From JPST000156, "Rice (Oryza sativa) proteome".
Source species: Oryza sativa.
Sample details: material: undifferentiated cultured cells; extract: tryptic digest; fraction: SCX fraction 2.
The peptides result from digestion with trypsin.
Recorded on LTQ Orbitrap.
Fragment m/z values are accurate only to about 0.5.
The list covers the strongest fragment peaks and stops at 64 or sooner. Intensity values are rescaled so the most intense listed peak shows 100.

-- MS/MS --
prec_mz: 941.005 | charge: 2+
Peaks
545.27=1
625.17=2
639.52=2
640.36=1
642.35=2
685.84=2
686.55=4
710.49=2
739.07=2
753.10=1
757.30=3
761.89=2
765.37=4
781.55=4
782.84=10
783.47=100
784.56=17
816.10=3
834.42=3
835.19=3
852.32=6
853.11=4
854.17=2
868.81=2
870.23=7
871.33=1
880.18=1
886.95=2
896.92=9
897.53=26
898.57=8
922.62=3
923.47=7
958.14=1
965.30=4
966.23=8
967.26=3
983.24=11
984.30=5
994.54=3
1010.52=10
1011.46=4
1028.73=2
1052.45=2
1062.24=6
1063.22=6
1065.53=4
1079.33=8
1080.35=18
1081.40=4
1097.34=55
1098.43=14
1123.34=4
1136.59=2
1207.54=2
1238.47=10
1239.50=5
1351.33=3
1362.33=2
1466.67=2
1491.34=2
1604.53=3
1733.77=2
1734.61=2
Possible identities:
* VLSNDIDLLNPPAELEK at M+1	fairly confident
Mods: none; Formula: C83H138N20O29; Theoretical neutral mass: 1878.9939 Da; Intensity explained: 77%; Backbone bonds with an ion: 8 of 16; Precursor neutral mass: 1879.995 Da (M+1 peak); Order not fixed by the main ion series: V1-L2, S3-I6, P11-L15
Peak assignments:
  783.47 y7
  1097.34 b10
  897.53 y8
  1080.35 b10-NH3
  784.56 y7 M+1
  1098.43 b10 M+1
  983.24 b9
  1238.47 y11
  1010.52 y9
  898.57 y8 M+1
  1079.33 b10-H2O
  966.23 b9-NH3
  870.23 b8
  852.32 b8-H2O
  1239.50 y11 M+1
  984.30 b9 M+1
  1081.40 b10-NH3 M+1
  765.37 y7-H2O
  1123.34 y10
  965.30 b9-H2O
  1011.46 y9 M+1
  834.42 y15^2
  1604.53 b15
  967.26 b9-NH3 M+1
  757.30 b7
  1733.77 b16
  642.35 b6
  625.17 b6-NH3
  1734.61 b16 M+1
  871.33 b8 M+1